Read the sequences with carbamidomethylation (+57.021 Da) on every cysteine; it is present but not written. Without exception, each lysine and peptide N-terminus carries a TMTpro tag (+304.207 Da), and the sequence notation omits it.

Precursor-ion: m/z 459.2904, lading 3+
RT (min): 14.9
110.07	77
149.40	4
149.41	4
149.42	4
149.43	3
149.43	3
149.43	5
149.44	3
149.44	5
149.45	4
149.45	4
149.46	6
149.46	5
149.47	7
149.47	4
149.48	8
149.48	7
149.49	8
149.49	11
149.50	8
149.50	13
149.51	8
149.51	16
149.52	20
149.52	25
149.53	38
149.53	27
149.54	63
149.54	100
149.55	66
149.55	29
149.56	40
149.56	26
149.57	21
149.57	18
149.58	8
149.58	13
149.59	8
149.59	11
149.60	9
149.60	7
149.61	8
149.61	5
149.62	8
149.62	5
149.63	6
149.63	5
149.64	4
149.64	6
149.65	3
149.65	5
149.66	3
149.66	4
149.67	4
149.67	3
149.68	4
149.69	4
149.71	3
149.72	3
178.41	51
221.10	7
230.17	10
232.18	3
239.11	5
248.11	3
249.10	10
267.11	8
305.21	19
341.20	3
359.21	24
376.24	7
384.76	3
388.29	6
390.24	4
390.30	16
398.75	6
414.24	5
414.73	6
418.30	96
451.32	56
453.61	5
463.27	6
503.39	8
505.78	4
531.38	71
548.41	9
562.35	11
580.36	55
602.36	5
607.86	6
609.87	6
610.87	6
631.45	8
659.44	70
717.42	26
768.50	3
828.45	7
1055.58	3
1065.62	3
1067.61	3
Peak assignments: {"110.07": "immonium H", "305.21": "intact tag", "390.30": "a_1", "398.75": "b_5 2+", "414.24": "y_5-H2O 2+", "414.73": "y_5-NH3 2+", "418.30": "b_1", "451.32": "y_1", "453.61": "parent-NH3 3+", "463.27": "b_6 2+", "503.39": "a_2", "531.38": "b_2", "562.35": "y_2-H2O", "580.36": "y_2", "828.45": "y_5-NH3"}
Proposed peptides:
#1 IIHAGEK (confidence 80%)
#2 something unlisted (confidence 20%)
Observed mass: 1374.849 Da

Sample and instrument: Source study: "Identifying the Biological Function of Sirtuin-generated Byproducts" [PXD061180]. Biological source: Homo sapiens. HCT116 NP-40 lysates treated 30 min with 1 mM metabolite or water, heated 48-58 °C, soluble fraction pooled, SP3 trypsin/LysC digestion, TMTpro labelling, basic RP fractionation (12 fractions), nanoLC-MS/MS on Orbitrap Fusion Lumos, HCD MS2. Sample details: strain: HCT116; material: cell lysate; extract: soluble fraction after 48-58 °C heat gradient; multiplexed treatments: water control, O-acetyl-ADP-ribose, ADP-ribose, nicotinamide, NAD, AMP (1 mM each). Protease for the digest: trypsin. Fragmentation was carried out by HCD, with Orbitrap Fusion Lumos as the instrument.